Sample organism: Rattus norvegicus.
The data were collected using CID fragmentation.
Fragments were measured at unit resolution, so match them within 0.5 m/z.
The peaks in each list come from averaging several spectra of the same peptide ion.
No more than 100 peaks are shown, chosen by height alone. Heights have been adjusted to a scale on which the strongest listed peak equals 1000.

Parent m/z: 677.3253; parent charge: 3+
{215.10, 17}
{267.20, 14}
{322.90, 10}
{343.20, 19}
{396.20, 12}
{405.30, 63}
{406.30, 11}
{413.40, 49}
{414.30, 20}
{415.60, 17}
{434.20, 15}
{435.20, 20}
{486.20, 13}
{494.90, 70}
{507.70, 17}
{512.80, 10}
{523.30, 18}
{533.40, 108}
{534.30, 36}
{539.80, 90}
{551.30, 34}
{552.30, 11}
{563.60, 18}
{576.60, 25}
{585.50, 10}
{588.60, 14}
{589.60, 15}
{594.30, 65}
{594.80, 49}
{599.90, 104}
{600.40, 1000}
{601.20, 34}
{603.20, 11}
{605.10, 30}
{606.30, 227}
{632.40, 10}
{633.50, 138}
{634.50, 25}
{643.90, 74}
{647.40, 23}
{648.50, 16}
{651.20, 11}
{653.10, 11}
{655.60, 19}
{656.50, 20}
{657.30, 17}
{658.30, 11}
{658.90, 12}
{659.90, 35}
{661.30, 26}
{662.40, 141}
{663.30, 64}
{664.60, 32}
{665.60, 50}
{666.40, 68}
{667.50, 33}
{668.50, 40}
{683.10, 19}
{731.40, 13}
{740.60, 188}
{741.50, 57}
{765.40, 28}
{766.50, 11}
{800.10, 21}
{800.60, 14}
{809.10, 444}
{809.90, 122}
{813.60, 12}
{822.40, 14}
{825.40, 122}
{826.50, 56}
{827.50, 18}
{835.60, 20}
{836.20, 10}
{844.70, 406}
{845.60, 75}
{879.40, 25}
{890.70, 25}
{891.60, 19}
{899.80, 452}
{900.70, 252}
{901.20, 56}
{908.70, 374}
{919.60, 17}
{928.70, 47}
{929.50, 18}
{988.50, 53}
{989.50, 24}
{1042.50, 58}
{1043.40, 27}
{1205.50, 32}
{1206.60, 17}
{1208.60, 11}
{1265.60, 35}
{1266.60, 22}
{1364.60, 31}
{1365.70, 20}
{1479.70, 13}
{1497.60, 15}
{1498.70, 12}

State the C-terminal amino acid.
R, arginine.

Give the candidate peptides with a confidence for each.
TIQAHDVGGYYYEKTER (almost certain, 99%)

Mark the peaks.
y_15-H2O(3+) or y_15-NH3(3+) = 600.40; y_13(2+) = 809.10; y_14(2+) = 844.70; y_15(2+) = 908.70; y_15(3+) = 606.30; y_12(2+) or b_13-H2O(2+) = 740.60; y_5 = 662.40; y_10(2+) = 633.50; y_6 = 825.40; y_4 = 533.40; y_13(3+) = 539.80; y_7(2+) = 494.90; b_6 = 666.40; b_11-H2O(2+) = 594.30; y_5 iso1 = 663.30; y_3 = 405.30; b_10 = 1042.50; y_6 iso1 = 826.50; y_7 = 988.50; y_6(2+) = 413.40; b_16(2+) = 928.70; y_10 = 1265.60; b_5 = 551.30; b_6 iso1 = 667.50; b_11 = 1205.50; y_11 = 1364.60; y_9(2+) = 605.10; b_7 = 765.40; b_10 iso1 = 1043.40; b_9 = 879.40; y_7 iso1 = 989.50; y_10 iso1 = 1266.60; b_4 = 414.30; y_11 iso1 = 1365.70; b_11 iso1 = 1206.60; y_9 = 1208.60; y_3 iso1 = 406.30; b_5 iso1 = 552.30; b_7 iso1 = 766.50

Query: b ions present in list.
b4, b5, b6, b7, b9, b10, b11 and b16.

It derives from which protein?
Microtubule-associated protein 1B (Map1b, P15205), residues 1888 to 1904.

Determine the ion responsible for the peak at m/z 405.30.
That's y_3 at m/z 405.30, in other words the last 3 residues (TER), charge 1+.